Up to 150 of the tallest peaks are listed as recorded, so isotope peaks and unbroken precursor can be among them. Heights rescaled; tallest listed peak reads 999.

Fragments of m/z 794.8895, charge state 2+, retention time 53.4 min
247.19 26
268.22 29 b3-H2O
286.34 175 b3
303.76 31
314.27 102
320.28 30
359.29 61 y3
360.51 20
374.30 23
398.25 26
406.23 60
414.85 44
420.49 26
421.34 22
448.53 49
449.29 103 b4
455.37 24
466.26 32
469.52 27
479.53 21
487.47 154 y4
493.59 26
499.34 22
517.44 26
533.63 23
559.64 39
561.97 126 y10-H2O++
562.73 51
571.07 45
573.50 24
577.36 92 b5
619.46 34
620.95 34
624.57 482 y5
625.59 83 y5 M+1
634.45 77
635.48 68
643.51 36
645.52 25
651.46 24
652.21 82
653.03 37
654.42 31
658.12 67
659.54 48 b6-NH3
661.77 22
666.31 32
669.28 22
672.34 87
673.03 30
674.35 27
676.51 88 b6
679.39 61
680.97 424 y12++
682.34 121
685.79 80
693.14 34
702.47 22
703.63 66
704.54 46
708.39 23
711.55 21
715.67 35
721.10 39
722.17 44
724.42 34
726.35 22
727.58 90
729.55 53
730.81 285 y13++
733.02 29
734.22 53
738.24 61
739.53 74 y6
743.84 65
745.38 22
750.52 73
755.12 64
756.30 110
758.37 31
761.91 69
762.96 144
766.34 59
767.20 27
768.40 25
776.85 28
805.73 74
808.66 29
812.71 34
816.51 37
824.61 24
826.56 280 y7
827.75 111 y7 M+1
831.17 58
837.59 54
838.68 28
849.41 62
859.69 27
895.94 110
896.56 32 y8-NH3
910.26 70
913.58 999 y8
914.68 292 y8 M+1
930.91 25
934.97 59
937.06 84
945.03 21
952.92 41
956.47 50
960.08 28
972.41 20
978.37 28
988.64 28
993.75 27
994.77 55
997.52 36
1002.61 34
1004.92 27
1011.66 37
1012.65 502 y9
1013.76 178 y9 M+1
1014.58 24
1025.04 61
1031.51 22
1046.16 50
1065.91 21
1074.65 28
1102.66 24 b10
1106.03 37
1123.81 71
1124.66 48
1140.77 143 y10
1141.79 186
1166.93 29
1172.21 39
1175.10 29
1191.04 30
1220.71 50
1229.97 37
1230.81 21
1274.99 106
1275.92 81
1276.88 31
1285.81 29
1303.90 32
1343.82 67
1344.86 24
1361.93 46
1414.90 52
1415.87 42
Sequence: [+42.0106]-SVGYQVSSDHQLAR, probability 0.99
PTMs: acetylation on the N-terminus
Monoisotopic mass: 1587.7641 Da
Explained intensity: 46%
Bonds covered: 11 of 13
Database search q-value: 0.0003
Observed mass: 1587.764 Da
Stretches of unproven order: L12-R14

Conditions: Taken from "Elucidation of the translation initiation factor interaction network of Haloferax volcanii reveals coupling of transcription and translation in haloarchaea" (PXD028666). Source organism: Haloferax volcanii. Conditions of this sample: material: cytoplasmic extract, nickel affinity eluate; extract: His6-tag co-affinity isolation, tryptic digest. Proteolysis was carried out with trypsin. Mass spectrometer LTQ Orbitrap Velos, fragmentation CID. Fragment masses are of low resolution, good to about 0.5 m/z.